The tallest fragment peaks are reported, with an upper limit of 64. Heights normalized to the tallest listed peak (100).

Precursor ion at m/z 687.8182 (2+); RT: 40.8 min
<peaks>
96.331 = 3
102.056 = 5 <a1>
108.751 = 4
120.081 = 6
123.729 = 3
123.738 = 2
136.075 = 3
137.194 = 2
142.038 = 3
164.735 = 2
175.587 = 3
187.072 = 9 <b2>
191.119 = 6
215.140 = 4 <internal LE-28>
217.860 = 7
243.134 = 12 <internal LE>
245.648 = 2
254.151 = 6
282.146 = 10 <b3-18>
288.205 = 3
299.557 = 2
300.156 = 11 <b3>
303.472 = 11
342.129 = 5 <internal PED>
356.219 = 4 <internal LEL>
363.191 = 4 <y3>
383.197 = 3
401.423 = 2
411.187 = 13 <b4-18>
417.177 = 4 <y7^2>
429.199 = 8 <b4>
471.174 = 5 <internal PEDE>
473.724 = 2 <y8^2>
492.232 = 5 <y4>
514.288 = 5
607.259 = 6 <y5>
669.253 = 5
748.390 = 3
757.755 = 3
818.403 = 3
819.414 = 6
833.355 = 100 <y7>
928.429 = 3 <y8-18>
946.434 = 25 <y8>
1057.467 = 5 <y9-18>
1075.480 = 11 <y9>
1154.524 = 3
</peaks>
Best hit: EGLELPEDESEK (near certain)
Molecular formula: C57H91N13O26 | Cleavages seen: 7 of 11 | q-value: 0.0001 | Order not fixed by the main ion series: E1-G2, P6-E7, S10-K12

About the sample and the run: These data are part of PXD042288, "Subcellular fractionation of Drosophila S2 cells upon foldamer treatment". The material is from Drosophila melanogaster. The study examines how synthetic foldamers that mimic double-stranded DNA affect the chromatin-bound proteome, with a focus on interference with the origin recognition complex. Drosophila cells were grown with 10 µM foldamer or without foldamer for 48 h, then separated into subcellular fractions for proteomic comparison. The sample: material: cultured cells; medium: Schneider's Drosophila medium; time: 48 h. Peptides were generated by digestion with trypsin. Fragmentation: HCD; instrument: Q Exactive HF.